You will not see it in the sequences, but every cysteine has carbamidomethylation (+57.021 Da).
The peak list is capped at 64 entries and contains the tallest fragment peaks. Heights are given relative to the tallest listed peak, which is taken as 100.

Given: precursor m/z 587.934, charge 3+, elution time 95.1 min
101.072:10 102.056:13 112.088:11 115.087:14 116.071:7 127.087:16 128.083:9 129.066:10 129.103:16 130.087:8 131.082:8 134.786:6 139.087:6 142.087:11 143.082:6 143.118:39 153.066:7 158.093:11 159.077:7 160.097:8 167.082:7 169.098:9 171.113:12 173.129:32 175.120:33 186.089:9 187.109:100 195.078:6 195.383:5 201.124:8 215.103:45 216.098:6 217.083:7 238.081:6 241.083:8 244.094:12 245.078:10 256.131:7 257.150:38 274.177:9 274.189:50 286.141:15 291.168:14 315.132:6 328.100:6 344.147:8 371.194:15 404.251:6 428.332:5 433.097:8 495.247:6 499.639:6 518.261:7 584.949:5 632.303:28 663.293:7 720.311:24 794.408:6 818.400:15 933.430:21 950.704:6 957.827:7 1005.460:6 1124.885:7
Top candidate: DVASAGQEADSVNEDVR (prob. 99%)
Modified residues: none | Molecular formula: C69H112N22O32 | Backbone bonds with an ion: 8 of 16
Ion assignments: 101.072 is immonium Q, 102.056 is immonium E, 112.088 is immonium R-NH3, 158.093 is y(1)-NH3, 175.120 is y(1), 187.109 is a(2), 215.103 is b(2), 216.098 is internal SAG, 274.189 is y(2), 286.141 is b(3), 315.132 is internal GQE, 344.147 is internal EDV, 518.261 is y(4), 632.303 is y(5), 818.400 is y(7), 933.430 is y(8)

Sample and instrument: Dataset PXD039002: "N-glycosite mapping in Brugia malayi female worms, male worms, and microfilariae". Sample from Brugia malayi. Protease used: trypsin. Which instrument? Q Exactive.